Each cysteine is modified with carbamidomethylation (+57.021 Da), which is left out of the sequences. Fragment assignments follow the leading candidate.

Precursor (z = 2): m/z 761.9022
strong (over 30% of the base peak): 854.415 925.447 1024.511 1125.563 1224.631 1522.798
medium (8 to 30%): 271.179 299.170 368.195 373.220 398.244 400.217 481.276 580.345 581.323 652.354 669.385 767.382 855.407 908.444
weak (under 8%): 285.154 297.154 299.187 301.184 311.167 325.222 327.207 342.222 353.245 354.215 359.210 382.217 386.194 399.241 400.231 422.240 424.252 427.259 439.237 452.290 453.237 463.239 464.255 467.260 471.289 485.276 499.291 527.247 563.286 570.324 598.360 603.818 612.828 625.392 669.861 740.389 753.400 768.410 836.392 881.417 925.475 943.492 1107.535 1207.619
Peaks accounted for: p 1522.798, y9 925.447, y11 1125.563, y8 854.415, y10 1024.511, y12 1224.631, b4 299.170, y6 652.354, b6-H2O 481.276, a4 271.179, y7 767.382, b7-H2O 580.345, b8 669.385, y3 373.220, b5 398.244, y5 581.323, y11++ 563.286, b6 499.291, y12++ 612.828, p-NH3++ 753.400, y8-H2O 836.392, y12-NH3 1207.619, b7 598.360, y12-H2O++ 603.818, y11-H2O 1107.535
Candidate sequences:
- GGAIVTVASDAAHTPR | 0.99
PTMs: none | Chemical formula: C64H107N21O22 | Theoretical neutral mass: 1521.7900 Da | Mass error: -0.1 ppm | Explained intensity: 78% | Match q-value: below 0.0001 | Taxon: Escherichia coli

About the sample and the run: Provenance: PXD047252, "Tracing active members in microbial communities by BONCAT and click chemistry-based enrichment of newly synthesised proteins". Species in the dataset: Saccharomyces cerevisiae and Escherichia coli str. K-12 substr. W3110. Sample details: extract: newly synthesised protein eluate (amino acid-blocked streptavidin beads). Protease used: trypsin. The instrument in this experiment was Bruker Daltonics timsTOF series.